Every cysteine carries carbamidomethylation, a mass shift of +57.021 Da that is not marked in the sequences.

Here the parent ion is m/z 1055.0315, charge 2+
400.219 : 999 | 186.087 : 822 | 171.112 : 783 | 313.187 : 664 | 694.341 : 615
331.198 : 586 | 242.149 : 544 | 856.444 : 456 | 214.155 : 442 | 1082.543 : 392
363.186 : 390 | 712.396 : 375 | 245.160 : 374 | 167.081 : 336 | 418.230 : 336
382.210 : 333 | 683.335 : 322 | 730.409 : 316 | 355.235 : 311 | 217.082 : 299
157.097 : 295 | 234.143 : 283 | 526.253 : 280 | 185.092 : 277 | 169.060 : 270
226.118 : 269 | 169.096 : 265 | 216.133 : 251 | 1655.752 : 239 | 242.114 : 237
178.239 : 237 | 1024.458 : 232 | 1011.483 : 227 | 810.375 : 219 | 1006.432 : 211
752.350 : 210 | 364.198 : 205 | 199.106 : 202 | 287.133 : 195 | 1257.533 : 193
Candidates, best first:
1) QLIVGVNKMDSTEPAYSEK (confidence 0.90)
Modifications: none | Error: +1.2 ppm | Explained intensity: 21% | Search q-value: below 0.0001 | From protein: Elongation factor 1-alpha 2 (Eef1a2, P62631) | Location: 147-165 | Observed mass: 2108.048 Da
Peak annotations: a2 (214.155), b2 (242.149), b3 (355.235), y3 (363.186), y4 (526.253), y6 (694.341), y11 (1257.533), y15 (1655.752)

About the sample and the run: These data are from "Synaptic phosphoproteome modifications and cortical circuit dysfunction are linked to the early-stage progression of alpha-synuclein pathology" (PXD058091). The sample analysed here came from Mus musculus. Conditions of this sample: strain: C57; material: sensorimotor cortex homogenate; treatment: alpha-synuclein preformed fibrils; time: 3 months post-injection; extract: phosphopeptide enrichment (PolyMAC). Proteolysis: trypsin. Instrument: Orbitrap Fusion Lumos; fragmentation: HCD.